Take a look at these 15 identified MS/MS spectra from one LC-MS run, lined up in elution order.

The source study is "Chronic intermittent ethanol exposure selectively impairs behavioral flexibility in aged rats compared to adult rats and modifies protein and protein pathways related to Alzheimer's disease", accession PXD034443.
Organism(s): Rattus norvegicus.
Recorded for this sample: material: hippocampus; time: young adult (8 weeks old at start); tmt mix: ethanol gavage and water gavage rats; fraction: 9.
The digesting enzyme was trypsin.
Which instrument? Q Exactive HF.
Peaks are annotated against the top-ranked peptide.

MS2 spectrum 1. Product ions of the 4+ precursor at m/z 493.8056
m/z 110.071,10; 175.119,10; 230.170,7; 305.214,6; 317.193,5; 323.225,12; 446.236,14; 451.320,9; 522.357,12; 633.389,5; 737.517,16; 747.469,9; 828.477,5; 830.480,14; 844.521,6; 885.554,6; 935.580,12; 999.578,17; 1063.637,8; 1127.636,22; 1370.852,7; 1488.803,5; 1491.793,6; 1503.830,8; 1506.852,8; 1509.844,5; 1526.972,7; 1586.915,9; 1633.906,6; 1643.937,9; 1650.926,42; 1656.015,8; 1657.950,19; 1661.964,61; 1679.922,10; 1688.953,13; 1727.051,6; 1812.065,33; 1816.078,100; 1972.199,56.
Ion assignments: 175.119 is y1 +R, 317.193 is y3 +AA, 446.236 is y4 +E, 737.517 is b1 +[TMTpro]-K[TMTpro], 1526.972 is b5, 1656.015 is b6 +E, 1727.051 is b7 +A, 1972.199 is p, 305.214 is cleaved tag
Sequence: [TMTpro]-K[TMTpro]K[TMTpro]LEDEAAR
Assignment confidence: very likely, 90%
Chemical formula: C68[13C]21H153N17[15N]6O25
Error: -0.1 ppm

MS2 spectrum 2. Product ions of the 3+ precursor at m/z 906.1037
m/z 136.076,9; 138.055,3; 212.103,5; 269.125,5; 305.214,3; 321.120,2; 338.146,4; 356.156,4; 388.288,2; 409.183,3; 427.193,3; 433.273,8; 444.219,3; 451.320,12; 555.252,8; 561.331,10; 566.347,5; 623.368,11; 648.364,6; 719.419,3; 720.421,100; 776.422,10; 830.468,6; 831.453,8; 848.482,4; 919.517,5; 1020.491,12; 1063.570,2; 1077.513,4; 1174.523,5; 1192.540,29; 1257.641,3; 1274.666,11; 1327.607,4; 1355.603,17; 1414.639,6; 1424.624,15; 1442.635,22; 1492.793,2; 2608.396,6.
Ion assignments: 451.320 is y1 +K[TMTpro], 566.347 is y2 +D, 623.368 is y3 +G, 720.421 is y4 +P, 848.482 is y5 +Q, 919.517 is y6 +A, 1063.570 is y8 +GS, 1274.666 is y10 +PN, 433.273 is b1 +[TMTpro]-Q, 561.331 is b2 +Q, 648.364 is b3 +S, 776.422 is b4 +Q, 1020.491 is b6 +ED, 1077.513 is b7 +G, 1192.540 is b8 +D, 1355.603 is b9 +Y, 1442.635 is b10 +S, 830.468 is y5-18, 831.453 is y5-17, 1257.641 is y10-17, 1174.523 is b8-18, 1424.624 is b10-18, 1327.607 is a9, 1414.639 is a10, 212.103 is int PN, 269.125 is int PNG, 356.156 is int SPNG, 427.193 is int PNGSA, 555.252 is int PNGSAQ, 136.076 is Y immonium, 305.214 is cleaved tag
Sequence: [TMTpro]-QQSQEDGDYSPNGSAQPGDK[TMTpro]
Assignment confidence: near certain, 99%
Chemical formula: C100[13C]14H176N28[15N]4O44
Error: +0.9 ppm

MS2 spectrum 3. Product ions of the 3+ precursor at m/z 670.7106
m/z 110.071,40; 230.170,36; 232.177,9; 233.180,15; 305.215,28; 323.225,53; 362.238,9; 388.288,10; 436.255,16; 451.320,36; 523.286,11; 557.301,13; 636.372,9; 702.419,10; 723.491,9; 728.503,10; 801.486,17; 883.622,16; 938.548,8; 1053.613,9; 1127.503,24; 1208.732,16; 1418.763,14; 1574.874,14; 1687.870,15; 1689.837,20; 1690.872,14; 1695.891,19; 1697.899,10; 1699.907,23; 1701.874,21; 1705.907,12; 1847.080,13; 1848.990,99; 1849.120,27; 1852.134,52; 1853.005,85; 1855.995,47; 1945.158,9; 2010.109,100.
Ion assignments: 451.320 is y1 +K[TMTpro], 883.622 is y2 +K[TMTpro], 1574.874 is y8, 436.255 is b1 +[TMTpro]-M, 523.286 is b2 +S, 636.372 is b3 +I, 1127.503 is b7, 2010.109 is p, 305.215 is cleaved tag
Sequence: [TMTpro]-MSIC[Carbamidomethyl]SEDK[TMTpro]K[TMTpro]
Assignment confidence: very likely, 90%
Chemical formula: C67[13C]21H151N15[15N]6O26S2
Error: -0.4 ppm
Organism: Rattus norvegicus

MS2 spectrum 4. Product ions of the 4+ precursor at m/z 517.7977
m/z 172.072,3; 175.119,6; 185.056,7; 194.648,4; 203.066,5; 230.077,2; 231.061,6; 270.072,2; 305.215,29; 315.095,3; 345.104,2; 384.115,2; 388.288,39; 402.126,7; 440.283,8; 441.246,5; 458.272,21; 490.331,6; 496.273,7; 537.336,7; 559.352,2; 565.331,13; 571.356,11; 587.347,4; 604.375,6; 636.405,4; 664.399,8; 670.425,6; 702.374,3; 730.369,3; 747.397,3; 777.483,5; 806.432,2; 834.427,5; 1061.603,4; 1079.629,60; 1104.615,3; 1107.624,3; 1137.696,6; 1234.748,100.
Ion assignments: 175.119 is y1 +R, 458.272 is y4 +PSV, 571.356 is y5 +L, 670.425 is y6 +V, 441.246 is y4-17, 305.215 is cleaved tag
Sequence: [TMTpro]-DDNGK[TMTpro]PYVLPSVR
Assignment confidence: very likely, 90%
Chemical formula: C80[13C]14H152N20[15N]4O27
Error: +0.3 ppm

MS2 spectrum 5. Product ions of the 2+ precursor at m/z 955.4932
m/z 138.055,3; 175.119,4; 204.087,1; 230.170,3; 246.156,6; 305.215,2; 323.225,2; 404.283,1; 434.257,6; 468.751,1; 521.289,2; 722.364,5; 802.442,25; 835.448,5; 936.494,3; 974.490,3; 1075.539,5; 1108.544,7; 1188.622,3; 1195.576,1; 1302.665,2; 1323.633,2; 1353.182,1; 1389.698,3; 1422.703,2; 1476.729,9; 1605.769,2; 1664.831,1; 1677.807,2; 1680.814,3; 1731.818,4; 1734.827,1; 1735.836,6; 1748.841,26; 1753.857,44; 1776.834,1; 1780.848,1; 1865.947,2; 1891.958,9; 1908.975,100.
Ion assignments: 175.119 is y1 +R, 246.156 is y2 +A, 802.442 is y7, 974.490 is y9 +GD, 1075.539 is y10 +T, 1188.622 is y11 +L, 1302.665 is y12 +N, 1389.698 is y13 +S, 1476.729 is y14 +S, 434.257 is b1 +[TMTpro]-E, 521.289 is b2 +S, 722.364 is b4 +SN, 835.448 is b5 +L, 936.494 is b6 +T, 1108.544 is b8 +GD, 1195.576 is b9 +S, 1323.633 is b10 +Q, 1422.703 is b11 +V, 1664.831 is b13 +LE, 305.215 is cleaved tag
Sequence: [TMTpro]-ESSNLTGDSQVLEAR
Assignment confidence: near certain, 99%
Chemical formula: C72[13C]7H133N21[15N]2O31
Error: +0.3 ppm
Organism: Rattus norvegicus

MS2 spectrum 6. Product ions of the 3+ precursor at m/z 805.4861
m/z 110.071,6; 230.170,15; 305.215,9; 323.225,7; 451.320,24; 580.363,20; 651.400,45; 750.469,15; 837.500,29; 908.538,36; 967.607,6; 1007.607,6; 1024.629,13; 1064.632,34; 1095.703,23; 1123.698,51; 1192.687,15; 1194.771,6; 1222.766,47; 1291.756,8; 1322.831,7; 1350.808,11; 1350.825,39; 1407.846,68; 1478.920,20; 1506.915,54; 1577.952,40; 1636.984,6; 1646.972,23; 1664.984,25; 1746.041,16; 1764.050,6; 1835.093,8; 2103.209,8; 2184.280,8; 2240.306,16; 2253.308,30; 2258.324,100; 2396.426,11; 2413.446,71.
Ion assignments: 451.320 is y1 +K[TMTpro], 580.363 is y2 +E, 651.400 is y3 +A, 750.469 is y4 +V, 837.500 is y5 +S, 908.538 is y6 +A, 1007.607 is y7 +V, 1064.632 is y8 +G, 1192.687 is y9 +Q, 1291.756 is y10 +V, 967.607 is b3 +[TMTpro]-TK[TMTpro]E, 1024.629 is b4 +G, 1123.698 is b5 +V, 1222.766 is b6 +V, 1350.825 is b7 +Q, 1407.846 is b8 +G, 1506.915 is b9 +V, 1577.952 is b10 +A, 1664.984 is b11 +S, 1764.050 is b12 +V, 1835.093 is b13 +A, 1646.972 is b11-18, 1746.041 is b12-18, 1095.703 is a5, 1194.771 is a6, 1322.831 is a7, 1478.920 is a9, 1636.984 is a11, 305.215 is cleaved tag
Sequence: [TMTpro]-TK[TMTpro]EGVVQGVASVAEK[TMTpro]
Assignment confidence: near certain, 99%
Chemical formula: C88[13C]21H187N21[15N]6O32
Error: +0.1 ppm
Organism: Rattus norvegicus

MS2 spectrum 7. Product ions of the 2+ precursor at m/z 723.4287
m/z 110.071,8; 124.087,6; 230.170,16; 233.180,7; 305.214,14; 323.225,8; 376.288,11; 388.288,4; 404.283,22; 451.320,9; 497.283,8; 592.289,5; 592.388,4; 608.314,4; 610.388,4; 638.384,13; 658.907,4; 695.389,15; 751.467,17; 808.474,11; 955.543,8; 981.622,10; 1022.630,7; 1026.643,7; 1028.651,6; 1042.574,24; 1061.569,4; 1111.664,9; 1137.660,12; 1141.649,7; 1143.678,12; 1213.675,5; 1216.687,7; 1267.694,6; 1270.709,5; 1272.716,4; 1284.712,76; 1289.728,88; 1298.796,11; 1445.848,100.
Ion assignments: 695.389 is y3 +K[TMTpro]DE, 808.474 is y4 +L, 955.543 is y5 +F, 1042.574 is y6 +S, 404.283 is b1 +[TMTpro]-V, 638.384 is b3 +SF, 751.467 is b4 +L, 592.388 is b5^2 +K[TMTpro], 1298.796 is b6 +D, 376.288 is a1, 610.388 is a3, 1445.848 is p, 305.214 is cleaved tag
Sequence: [TMTpro]-VSFLK[TMTpro]DE
Assignment confidence: near certain, 99%
Chemical formula: C54[13C]14H110N10[15N]4O19
Error: +0.4 ppm
Organism: Rattus norvegicus

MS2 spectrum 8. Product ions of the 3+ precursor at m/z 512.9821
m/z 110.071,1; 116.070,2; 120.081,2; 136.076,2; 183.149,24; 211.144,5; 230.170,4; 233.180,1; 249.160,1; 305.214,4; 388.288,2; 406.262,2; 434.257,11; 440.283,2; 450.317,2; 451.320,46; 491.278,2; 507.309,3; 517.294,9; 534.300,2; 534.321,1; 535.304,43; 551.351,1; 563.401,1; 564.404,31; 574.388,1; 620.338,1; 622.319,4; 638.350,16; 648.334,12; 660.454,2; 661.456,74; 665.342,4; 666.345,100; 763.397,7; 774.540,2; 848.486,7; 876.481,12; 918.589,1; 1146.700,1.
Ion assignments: 451.320 is y1 +K[TMTpro], 564.404 is y2 +L, 661.456 is y3 +P, 774.540 is y4 +L, 434.257 is b1 +[TMTpro]-E, 535.304 is b2 +T, 666.345 is b3 +M, 763.397 is b4 +P, 876.481 is b5 +L, 517.294 is b2-18, 648.334 is b3-18, 406.262 is a1, 638.350 is a3, 848.486 is a5, 507.309 is p-17^3, 183.149 is int PL-28, 211.144 is int PL, 305.214 is cleaved tag
Sequence: [TMTpro]-ETMPLPLK[TMTpro]
Assignment confidence: near certain, 99%
Chemical formula: C58[13C]14H123N11[15N]4O18S
Error: +0.2 ppm
Organism: Rattus norvegicus

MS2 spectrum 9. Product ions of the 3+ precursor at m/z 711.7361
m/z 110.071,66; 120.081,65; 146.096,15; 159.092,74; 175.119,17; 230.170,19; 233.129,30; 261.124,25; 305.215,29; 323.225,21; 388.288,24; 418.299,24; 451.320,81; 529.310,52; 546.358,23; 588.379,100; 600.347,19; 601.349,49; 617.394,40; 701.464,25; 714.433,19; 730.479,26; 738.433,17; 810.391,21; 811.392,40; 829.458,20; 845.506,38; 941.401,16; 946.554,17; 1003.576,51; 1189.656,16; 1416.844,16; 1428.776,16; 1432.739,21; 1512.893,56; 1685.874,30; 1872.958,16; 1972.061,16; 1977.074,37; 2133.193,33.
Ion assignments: 451.320 is y1 +K[TMTpro], 588.379 is y2 +H, 701.464 is y3 +L, 418.299 is b1 +[TMTpro]-L, 546.358 is b2 +Q, 617.394 is b3 +A, 730.479 is b4 +L, 845.506 is b5 +D, 946.554 is b6 +T, 1003.576 is b7 +G, 1189.656 is b8 +W, 1432.739 is b10 +NE, 2133.193 is p, 110.071 is H immonium, 159.092 is W immonium, 305.215 is cleaved tag
Sequence: [TMTpro]-LQALDTGWNELHK[TMTpro]
Assignment confidence: near certain, 99%
Chemical formula: C84[13C]14H155N21[15N]4O27
Error: -0.5 ppm
Organism: Rattus norvegicus

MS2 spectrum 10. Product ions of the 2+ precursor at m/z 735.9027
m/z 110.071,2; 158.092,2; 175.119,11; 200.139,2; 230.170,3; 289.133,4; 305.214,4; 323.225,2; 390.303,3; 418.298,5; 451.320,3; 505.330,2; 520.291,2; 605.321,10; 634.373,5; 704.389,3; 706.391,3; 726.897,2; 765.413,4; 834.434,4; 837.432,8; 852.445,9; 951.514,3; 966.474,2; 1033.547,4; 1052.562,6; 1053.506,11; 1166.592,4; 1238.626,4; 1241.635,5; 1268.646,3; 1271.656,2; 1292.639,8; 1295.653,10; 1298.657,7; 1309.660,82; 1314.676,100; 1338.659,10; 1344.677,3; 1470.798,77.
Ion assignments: 175.119 is y1 +R, 520.291 is y4 +TLM, 706.391 is y6 +SV, 837.432 is y7 +M, 966.474 is y8 +E, 1053.506 is y9 +S, 418.298 is b1 +[TMTpro]-L, 505.330 is b2 +S, 634.373 is b3 +E, 765.413 is b4 +M, 852.445 is b5 +S, 951.514 is b6 +V, 1052.562 is b7 +T, 158.092 is y1-17, 289.133 is y2-17, 834.434 is b5-18, 390.303 is a1, 726.897 is p-18^2, 1470.798 is p, 305.214 is cleaved tag
Sequence: [TMTpro]-LSEMSVTLMR
Assignment confidence: near certain, 99%
Chemical formula: C56[13C]7H112N14[15N]2O19S2
Error: +0.1 ppm
Organism: Rattus norvegicus

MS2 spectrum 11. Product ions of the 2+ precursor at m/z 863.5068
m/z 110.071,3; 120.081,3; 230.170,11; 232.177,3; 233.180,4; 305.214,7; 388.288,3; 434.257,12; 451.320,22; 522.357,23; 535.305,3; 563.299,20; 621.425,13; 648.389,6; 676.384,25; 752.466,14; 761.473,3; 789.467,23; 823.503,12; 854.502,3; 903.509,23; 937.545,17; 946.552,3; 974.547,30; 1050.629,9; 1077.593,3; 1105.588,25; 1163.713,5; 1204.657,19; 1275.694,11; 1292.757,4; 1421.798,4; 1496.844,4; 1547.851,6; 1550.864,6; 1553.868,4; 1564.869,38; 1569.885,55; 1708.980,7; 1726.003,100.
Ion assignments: 451.320 is y1 +K[TMTpro], 522.357 is y2 +A, 621.425 is y3 +V, 752.466 is y4 +M, 823.503 is y5 +A, 937.545 is y6 +N, 1050.629 is y7 +L, 1163.713 is y8 +L, 1292.757 is y9 +E, 434.257 is b1 +[TMTpro]-E, 563.299 is b2 +E, 676.384 is b3 +L, 789.467 is b4 +L, 903.509 is b5 +N, 974.547 is b6 +A, 1105.588 is b7 +M, 1204.657 is b8 +V, 1275.694 is b9 +A, 535.305 is a2, 648.389 is a3, 761.473 is a4, 946.552 is a6, 1077.593 is a7, 854.502 is p-18^2, 1726.003 is p, 305.214 is cleaved tag
Sequence: [TMTpro]-EELLNAMVAK[TMTpro]
Assignment confidence: near certain, 99%
Chemical formula: C64[13C]14H134N14[15N]4O22S
Error: -0.1 ppm
Organism: Rattus norvegicus

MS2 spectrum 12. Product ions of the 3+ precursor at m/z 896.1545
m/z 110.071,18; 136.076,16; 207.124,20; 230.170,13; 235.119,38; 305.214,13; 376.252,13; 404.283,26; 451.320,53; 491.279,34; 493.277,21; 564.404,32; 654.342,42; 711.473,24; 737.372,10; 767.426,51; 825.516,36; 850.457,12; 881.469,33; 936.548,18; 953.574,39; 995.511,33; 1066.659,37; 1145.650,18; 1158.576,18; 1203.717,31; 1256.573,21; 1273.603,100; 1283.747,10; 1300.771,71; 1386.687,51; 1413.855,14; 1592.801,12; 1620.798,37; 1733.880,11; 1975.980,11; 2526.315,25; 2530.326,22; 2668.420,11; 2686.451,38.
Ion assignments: 451.320 is y1 +K[TMTpro], 564.404 is y2 +I, 711.473 is y3 +F, 825.516 is y4 +N, 953.574 is y5 +Q, 1066.659 is y6 +L, 1203.717 is y7 +H, 1300.771 is y8 +P, 1413.855 is y9 +L, 376.252 is b1 +[TMTpro]-A, 491.279 is b2 +D, 654.342 is b3 +Y, 767.426 is b4 +L, 881.469 is b5 +N, 995.511 is b6 +N, 1158.576 is b7 +Y, 1273.603 is b8 +D, 1386.687 is b9 +L, 1620.798 is b11 +PH, 1733.880 is b12 +L, 1975.980 is b14 +QN, 936.548 is y5-17, 1283.747 is y8-17, 1256.573 is b8-17, 1592.801 is a11, 2686.451 is p, 207.124 is int PH-28, 235.119 is int PH, 737.372 is int PHLQNF, 110.071 is H immonium, 136.076 is Y immonium, 305.214 is cleaved tag
Sequence: [TMTpro]-ADYLNNYDLPHLQNFIK[TMTpro]
Assignment confidence: near certain, 99%
Chemical formula: C112[13C]14H190N26[15N]4O34
Error: +0.2 ppm
Organism: Rattus norvegicus

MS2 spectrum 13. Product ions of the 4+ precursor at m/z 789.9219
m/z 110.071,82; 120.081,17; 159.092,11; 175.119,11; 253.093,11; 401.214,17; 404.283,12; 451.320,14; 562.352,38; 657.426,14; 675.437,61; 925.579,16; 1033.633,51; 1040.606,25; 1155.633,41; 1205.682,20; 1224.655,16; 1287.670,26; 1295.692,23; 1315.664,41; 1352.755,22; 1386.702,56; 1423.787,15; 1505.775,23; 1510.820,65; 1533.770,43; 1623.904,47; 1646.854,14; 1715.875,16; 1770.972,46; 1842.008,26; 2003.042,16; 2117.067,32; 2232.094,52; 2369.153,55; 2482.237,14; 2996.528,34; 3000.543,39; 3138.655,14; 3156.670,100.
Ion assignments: 175.119 is y1 +R, 401.214 is y3 +PE, 1033.633 is y6 +LSK[TMTpro], 1205.682 is y8 +GD, 1352.755 is y9 +F, 1423.787 is y10 +A, 1510.820 is y11 +S, 1623.904 is y12 +L, 1770.972 is y13 +F, 1842.008 is y14 +A, 2117.067 is y16 +DC[Carbamidomethyl], 2232.094 is y17 +D, 2369.153 is y18 +H, 2482.237 is y19 +L, 404.283 is b1 +[TMTpro]-V, 562.352 is b3 +AS, 675.437 is b4 +I, 925.579 is b6 +LH, 1040.606 is b7 +D, 1155.633 is b8 +D, 1315.664 is b9 +C[Carbamidomethyl], 1386.702 is b10 +A, 1533.770 is b11 +F, 1646.854 is b12 +L, 657.426 is b4-18, 1715.875 is b13-18, 1287.670 is a9, 1505.775 is a11, 3156.670 is p, 253.093 is int HD, 110.071 is H immonium, 120.081 is F immonium
Sequence: [TMTpro]-VASILHDDC[Carbamidomethyl]AFLSAFGDLSK[TMTpro]PER
Assignment confidence: near certain, 99%
Chemical formula: C128[13C]14H224N32[15N]4O42S
Error: +0.5 ppm
Organism: Rattus norvegicus

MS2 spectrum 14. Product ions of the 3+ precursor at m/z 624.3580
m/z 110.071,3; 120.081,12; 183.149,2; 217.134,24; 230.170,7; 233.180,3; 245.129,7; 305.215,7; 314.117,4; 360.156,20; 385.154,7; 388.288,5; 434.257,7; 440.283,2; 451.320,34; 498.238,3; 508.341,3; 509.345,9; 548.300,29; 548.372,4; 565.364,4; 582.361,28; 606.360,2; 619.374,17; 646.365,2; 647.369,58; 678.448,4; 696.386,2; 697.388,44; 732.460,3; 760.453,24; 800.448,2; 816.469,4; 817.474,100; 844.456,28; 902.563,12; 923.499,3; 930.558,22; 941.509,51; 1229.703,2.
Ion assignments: 451.320 is y1 +K[TMTpro], 582.361 is y2 +M, 697.388 is y3 +D, 844.456 is y4 +F, 941.509 is y5 +P, 434.257 is b1 +[TMTpro]-E, 548.300 is b2 +N, 647.369 is b3 +V, 760.453 is b4 +L, 817.474 is b5 +G, 930.558 is b6 +L, 923.499 is y5-18, 800.448 is b5-17, 619.374 is a3, 732.460 is a4, 902.563 is a6, 217.134 is int PF-28, 245.129 is int PF, 360.156 is int PFD, 120.081 is F immonium, 305.215 is cleaved tag
Sequence: [TMTpro]-ENVLGLPFDMK[TMTpro]
Assignment confidence: near certain, 99%
Chemical formula: C73[13C]14H141N15[15N]4O23S
Error: +0.1 ppm
Organism: Rattus norvegicus

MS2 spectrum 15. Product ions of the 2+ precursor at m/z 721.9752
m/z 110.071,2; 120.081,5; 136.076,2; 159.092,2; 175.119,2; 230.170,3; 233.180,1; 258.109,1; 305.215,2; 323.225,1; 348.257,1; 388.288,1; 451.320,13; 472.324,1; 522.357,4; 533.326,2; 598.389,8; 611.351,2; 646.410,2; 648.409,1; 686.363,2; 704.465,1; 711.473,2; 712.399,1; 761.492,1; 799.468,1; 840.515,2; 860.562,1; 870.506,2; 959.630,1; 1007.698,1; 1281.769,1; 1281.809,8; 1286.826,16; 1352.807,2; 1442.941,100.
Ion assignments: 175.119 is y1 +R, 1007.698 is y9, 648.409 is b3 +[TMTpro]-MLV, 761.492 is b4 +I, 860.562 is b5 +V, 959.630 is b6 +V, 1442.941 is p, 305.215 is cleaved tag
Sequence: [TMTpro]-MLVIVVLPVR
Assignment confidence: very likely, 90%
Chemical formula: C62[13C]7H124N14[15N]2O14S
Error: -1.4 ppm